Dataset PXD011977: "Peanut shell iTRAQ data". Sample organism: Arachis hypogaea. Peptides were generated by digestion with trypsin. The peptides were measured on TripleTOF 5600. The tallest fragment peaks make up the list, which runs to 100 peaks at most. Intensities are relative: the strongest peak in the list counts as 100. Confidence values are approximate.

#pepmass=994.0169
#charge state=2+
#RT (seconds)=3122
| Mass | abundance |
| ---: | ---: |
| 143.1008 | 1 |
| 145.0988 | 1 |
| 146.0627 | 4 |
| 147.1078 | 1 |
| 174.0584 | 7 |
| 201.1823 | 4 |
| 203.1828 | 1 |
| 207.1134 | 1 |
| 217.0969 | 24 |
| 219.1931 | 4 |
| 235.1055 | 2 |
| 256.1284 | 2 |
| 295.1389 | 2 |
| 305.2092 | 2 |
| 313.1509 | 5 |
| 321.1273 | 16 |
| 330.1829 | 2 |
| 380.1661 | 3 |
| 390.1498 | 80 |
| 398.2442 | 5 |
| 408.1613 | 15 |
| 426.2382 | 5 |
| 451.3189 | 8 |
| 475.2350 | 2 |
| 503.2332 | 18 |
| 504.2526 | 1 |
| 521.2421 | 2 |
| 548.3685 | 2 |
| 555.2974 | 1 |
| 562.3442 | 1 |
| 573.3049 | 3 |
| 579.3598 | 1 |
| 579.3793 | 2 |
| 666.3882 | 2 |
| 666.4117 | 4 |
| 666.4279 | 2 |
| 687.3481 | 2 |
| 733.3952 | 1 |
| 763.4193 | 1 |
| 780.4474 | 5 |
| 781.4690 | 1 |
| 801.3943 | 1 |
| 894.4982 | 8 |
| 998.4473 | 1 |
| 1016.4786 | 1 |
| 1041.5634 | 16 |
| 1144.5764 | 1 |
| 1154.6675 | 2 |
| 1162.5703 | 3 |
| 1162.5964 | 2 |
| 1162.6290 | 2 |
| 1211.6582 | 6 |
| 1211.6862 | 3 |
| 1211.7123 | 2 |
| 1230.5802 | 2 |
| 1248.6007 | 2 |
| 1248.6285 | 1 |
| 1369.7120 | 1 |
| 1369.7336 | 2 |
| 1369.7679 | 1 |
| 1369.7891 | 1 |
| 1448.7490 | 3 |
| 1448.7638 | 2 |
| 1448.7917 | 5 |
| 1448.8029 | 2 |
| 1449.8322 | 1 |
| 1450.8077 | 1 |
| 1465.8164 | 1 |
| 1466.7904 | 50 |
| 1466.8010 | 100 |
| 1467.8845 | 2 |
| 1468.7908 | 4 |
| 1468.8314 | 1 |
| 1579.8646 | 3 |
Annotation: {"451.3189": "y1 +K[+304.2054]", "579.3793": "y2 +Q", "666.4117": "y3 +S", "780.4474": "y4 +N", "894.4982": "y5 +N", "1041.5634": "y6 +F", "1154.6675": "y7 +I", "1211.6582": "y8 +G", "1369.7336": "y10 +GT", "1466.7904": "y11 +P", "1579.8646": "y12 +I", "174.0584": "b1 +[+42.0106]-M", "321.1273": "b2 +F", "408.1613": "b3 +S", "521.2421": "b4 +I", "562.3442": "y2-NH3", "763.4193": "y4-NH3", "1448.7917": "y11-H2O", "390.1498": "b3-H2O", "503.2332": "b4-H2O", "146.0627": "a1", "380.1661": "a3", "207.1134": "int(FS-CO)", "217.0969": "int(FS-H2O)", "235.1055": "int(FS)", "256.1284": "int(PGT)", "313.1509": "int(PGTG)", "426.2382": "int(PGTGI)", "573.3049": "int(PGTGIF)"}
Putative IDs:
- [+42.0106]-MFSIPGTGIFNNSQK[+304.2054] | 0.99
Modified residues: acetylation on the N-terminus and an iTRAQ 8-plex tag on K15
Error: +0.2 ppm
Bond coverage: 13 of 14
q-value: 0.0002